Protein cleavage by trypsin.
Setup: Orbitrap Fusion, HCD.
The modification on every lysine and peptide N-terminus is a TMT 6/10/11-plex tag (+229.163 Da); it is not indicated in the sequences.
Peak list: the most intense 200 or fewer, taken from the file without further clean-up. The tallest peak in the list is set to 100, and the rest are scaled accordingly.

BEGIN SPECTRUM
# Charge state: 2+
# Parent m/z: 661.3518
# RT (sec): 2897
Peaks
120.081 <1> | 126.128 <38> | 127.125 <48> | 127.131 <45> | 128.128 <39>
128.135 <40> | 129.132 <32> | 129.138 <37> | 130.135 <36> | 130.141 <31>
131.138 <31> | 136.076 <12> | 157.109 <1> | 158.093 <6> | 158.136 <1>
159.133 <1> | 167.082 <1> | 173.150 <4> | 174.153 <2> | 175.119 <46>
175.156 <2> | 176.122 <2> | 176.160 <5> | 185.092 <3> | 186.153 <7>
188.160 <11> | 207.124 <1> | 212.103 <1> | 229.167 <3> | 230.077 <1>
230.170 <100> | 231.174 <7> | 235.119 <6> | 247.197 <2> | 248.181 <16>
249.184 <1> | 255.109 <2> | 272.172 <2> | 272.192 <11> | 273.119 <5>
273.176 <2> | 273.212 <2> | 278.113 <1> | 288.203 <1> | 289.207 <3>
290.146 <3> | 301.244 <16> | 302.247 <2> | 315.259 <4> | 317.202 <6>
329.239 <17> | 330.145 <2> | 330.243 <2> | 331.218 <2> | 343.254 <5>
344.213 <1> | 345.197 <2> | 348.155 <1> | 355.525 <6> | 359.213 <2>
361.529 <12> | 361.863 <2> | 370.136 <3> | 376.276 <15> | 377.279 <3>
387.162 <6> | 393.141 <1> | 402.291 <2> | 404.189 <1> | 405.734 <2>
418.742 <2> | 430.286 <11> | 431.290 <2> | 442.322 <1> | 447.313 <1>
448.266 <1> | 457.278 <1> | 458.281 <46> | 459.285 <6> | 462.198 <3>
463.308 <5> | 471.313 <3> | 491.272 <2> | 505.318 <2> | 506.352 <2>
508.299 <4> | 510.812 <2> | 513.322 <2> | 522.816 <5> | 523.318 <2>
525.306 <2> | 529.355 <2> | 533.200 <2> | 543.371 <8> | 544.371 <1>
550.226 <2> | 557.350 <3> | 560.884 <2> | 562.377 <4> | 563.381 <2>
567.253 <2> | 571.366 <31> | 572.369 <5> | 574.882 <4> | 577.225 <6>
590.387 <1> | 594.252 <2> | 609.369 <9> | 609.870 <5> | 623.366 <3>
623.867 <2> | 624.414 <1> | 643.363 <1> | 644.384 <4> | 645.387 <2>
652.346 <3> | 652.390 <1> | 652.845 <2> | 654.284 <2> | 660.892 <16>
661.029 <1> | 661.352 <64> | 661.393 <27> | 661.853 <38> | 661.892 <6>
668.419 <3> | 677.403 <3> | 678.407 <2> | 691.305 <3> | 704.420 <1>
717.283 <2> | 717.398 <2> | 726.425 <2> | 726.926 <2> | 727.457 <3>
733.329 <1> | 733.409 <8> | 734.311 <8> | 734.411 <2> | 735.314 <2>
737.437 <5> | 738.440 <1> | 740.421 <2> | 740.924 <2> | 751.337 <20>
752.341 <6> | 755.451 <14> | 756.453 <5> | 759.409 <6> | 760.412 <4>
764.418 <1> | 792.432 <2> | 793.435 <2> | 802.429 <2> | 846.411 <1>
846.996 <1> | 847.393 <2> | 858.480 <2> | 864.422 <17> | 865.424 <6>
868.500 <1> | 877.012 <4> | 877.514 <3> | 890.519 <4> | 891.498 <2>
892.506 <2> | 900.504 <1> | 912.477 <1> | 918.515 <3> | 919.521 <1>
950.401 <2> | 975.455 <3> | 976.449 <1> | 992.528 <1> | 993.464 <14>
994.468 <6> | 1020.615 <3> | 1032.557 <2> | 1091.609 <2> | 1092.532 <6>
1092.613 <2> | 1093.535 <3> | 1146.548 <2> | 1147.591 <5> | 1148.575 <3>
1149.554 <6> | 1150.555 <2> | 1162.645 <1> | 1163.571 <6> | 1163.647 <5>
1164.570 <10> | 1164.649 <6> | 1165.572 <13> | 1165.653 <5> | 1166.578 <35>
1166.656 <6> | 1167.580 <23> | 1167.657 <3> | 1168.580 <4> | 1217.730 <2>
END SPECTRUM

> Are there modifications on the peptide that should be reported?
None.

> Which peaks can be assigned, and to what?
126.128: tag reporter; 127.125: tag reporter; 127.131: tag reporter; 128.128: tag reporter; 128.135: tag reporter; 129.132: tag reporter; 129.138: tag reporter; 130.135: tag reporter; 130.141: tag reporter; 131.138: tag reporter; 136.076: immonium Y; 157.109: y1-H2O+; 158.093: y1-NH3+; 167.082: internal PS-H2O; 175.119: y1+; 176.122: y1+ isotope; 185.092: internal PS; 230.077: internal ND; 230.170: intact tag; 231.174: intact tag isotope; 273.119: y2-NH3+; 278.113: internal YN; 290.146: y2+; 301.244: a1+; 302.247: a1+ isotope; 329.239: b1+; 330.145: internal PSY-H2O; 330.243: b1+ isotope; 348.155: internal PSY; 387.162: y3-NH3+; 393.141: internal YND; 404.189: y3+; 430.286: a2+; 431.290: a2+ isotope; 458.281: b2+; 459.285: b2+ isotope; 462.198: internal PSYN; 543.371: a3+; 544.371: a3+ isotope; 550.226: y4-NH3+; 567.253: y4+; 571.366: b3+; 572.369: b3+ isotope; 577.225: internal PSYND; 652.346: prec-H2O++; 652.845: prec-H2O++ isotope; 654.284: y5+; 661.352: prec++; 661.853: prec++ isotope; 668.419: b4+; 727.457: a5+; 733.329: y6-H2O+; 734.311: y6-NH3+; 735.314: y6-NH3+ isotope; 737.437: b5-H2O+; 738.440: b5-H2O+ isotope; 751.337: y6+; 752.341: y6+ isotope; 755.451: b5+; 756.453: b5+ isotope; 846.411: y7-H2O+; 847.393: y7-NH3+; 864.422: y7+; 865.424: y7+ isotope; 890.519: a6+; 900.504: b6-H2O+; 918.515: b6+; 919.521: b6+ isotope; 975.455: y8-H2O+; 993.464: y8+; 994.468: y8+ isotope; 1032.557: b7+; 1147.591: b8+

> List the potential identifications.
VELPSYNDR
Probability: 0.99
Not ruled out: none close
Looks chimeric with: SIVDDVSK/2 at m/z 660.89, with 376.276: y1+; 463.308: y2+; 529.355: b3+; 562.377: y3+; 644.384: b4+; 677.403: y4+; 759.409: b5+; 792.432: y5+; 858.480: b6+; 891.498: y6+